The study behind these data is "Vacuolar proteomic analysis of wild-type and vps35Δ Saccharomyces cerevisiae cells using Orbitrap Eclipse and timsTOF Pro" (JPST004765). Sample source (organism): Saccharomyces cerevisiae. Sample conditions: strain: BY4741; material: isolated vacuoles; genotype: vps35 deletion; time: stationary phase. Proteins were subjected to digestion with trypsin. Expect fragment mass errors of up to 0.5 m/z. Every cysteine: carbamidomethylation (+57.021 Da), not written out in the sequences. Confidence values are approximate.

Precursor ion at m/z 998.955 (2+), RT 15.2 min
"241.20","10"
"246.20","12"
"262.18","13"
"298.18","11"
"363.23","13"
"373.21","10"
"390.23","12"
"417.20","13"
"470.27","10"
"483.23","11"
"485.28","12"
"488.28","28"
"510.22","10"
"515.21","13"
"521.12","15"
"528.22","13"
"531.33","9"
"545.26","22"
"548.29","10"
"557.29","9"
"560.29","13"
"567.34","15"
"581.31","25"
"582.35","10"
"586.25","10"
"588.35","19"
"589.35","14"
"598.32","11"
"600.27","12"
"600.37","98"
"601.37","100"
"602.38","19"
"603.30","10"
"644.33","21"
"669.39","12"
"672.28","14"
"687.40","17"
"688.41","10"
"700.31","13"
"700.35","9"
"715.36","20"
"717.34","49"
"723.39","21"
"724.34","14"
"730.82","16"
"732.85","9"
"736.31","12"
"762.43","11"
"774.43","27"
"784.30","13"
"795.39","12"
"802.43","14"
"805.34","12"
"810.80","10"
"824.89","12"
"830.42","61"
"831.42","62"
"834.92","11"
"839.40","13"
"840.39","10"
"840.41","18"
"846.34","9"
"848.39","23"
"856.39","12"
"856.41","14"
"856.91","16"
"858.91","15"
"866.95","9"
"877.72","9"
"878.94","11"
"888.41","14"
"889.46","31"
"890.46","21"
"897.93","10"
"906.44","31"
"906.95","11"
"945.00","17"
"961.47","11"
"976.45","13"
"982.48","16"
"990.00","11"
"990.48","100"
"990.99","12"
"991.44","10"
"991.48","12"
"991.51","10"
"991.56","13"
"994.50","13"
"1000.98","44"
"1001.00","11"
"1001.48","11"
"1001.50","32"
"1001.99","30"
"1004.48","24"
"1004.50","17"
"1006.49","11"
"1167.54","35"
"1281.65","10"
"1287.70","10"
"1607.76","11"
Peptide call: SVVSDDNLYDDSSPLQDK
Confidence: 99%
Alternative assignments: none
PTMs: none | Theoretical neutral mass: 1995.8909 Da | Explained intensity: 29% | Bond coverage: 13 of 17 | Source protein: 1-phosphatidylinositol 3-phosphate 5-kinase FAB1 (FAB1, P34756) | Protein positions: 717-734 | Order taken from the database: S1-V3, P14-L15, D17-K18
Interpreted peaks: 262.18 y2; 390.23 y3; 600.37 y5; 687.40 y6; 774.43 y7; 889.46 y8; 1004.48 y9; 1167.54 y10; 856.41 y15^2; 373.21 b4; 488.28 b5; 603.30 b6; 717.34 b7; 830.42 b8; 1607.76 b15; 485.28 y4-18; 669.39 y6-18; 470.27 b5-18; 700.31 b7-17; 976.45 b9-17; 802.43 a8; 990.00 precursor-18^2; 890.46 y8+i